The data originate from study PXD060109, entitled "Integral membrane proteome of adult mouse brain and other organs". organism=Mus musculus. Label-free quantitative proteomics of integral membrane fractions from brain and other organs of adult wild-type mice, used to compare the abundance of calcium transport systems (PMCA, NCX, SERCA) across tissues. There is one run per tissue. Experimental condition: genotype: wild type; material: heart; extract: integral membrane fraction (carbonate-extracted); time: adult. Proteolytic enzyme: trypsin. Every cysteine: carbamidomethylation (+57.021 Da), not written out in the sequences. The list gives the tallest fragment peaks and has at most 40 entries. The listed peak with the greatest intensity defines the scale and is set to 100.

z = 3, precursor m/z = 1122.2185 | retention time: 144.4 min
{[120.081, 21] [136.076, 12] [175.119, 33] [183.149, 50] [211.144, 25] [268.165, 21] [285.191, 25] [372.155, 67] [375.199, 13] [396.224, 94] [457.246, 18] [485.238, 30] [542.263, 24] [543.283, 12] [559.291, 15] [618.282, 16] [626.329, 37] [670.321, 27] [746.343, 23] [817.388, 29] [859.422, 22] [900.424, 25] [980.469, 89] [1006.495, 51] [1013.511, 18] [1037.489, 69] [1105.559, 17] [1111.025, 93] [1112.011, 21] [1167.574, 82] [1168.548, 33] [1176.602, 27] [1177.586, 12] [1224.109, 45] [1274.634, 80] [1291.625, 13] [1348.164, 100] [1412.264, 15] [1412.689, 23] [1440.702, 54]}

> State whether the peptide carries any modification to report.
Yes. To report: cyclisation to pyroglutamate on the N-terminus.

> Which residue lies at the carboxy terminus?
R, that is, arginine.

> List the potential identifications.
(-17.03)-QYPLGQFTLLFNPWNRDDAVFLQNEAER 0.99

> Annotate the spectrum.
  120.081 immonium F
  136.076 immonium Y
  175.119 y_1
  183.149 PL-CO internal
  211.144 PL internal
  268.165 PLG internal
  372.155 b_3
  375.199 y_3
  396.224 PLGQ internal
  457.246 a_4
  485.238 b_4
  542.263 b_5
  618.282 y_5
  670.321 b_6
  746.343 y_6
  817.388 b_7
  859.422 y_7
  900.424 b_8-H2O
  980.469 y_16++
  1006.495 y_8
  1013.511 b_9-H2O
  1037.489 y_17++
  1105.559 y_9
  1111.025 y_18++
  1167.574 y_19++
  1176.602 y_10
  1224.109 y_20++
  1274.634 y_21++
  1291.625 y_11
  1348.164 y_22++
  1440.702 y_24++

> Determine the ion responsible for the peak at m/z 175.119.
At m/z 175.119 the ion is y_1, which denotes the last residue (R), charge 1+.

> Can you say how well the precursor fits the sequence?
The calculated m/z is 1122.2177, so the error is +0.7 ppm.

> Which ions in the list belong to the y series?
y1, y3, y5, y6, y7, y8, y9, y10, y11, y16, y17, y18, y19, y20, y21, y22 and y24.